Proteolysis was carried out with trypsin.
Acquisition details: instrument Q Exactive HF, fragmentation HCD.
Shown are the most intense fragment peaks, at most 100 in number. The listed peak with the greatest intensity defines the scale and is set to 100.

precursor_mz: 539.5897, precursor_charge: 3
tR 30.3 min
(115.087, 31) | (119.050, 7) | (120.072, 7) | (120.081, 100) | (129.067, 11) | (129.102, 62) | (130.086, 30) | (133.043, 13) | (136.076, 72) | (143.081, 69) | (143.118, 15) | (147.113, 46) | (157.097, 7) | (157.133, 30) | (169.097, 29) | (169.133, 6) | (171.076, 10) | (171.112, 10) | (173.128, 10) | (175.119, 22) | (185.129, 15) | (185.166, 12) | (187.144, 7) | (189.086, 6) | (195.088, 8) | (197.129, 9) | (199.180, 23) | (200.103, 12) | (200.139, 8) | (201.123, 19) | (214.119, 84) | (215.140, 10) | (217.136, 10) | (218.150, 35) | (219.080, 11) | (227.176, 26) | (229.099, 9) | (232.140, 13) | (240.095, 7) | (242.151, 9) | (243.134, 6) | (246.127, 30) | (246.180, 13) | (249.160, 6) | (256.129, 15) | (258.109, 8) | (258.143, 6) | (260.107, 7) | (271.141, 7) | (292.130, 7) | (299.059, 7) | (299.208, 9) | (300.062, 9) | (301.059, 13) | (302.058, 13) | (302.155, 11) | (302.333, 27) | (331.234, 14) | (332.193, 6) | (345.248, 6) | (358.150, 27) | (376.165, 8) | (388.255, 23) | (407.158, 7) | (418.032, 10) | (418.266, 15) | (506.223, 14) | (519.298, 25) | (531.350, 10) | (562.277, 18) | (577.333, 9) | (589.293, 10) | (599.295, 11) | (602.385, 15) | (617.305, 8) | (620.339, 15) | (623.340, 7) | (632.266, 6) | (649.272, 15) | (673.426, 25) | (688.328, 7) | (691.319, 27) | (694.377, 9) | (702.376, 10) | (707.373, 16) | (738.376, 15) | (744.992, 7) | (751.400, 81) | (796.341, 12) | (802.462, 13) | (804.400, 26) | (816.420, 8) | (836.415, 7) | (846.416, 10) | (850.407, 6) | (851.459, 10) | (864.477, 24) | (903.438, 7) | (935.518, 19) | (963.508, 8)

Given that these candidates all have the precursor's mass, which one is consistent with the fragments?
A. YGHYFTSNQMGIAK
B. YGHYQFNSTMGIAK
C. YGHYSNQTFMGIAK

The answer is YGHYQFNSTMGIAK, option B. The number of matched b and y ions is 6 for A, 10 for B and 6 for C.

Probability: 99%
Peak labels: 120.081: imm(F), 136.076: imm(Y), 129.102: y1-H2O, 147.113: y1, 218.150: y2, 130.086: y1-NH3, 358.150: b3, 519.298: y5, 388.255: y4, 201.123: y2-NH3, 707.373: y7, 649.272: b5, 620.339: y6, 331.234: y3, 796.341: b6, 302.155: int(MGI), 242.151: int(GIA), 200.139: y2-H2O
Likely interfering peptide: KQQMTAQEAAISALK, charge 3, m/z 539.96; its peaks: 418.266: y4, 531.350: y5, 602.385: y6, 617.305: b5, 673.426: y7, 802.462: y8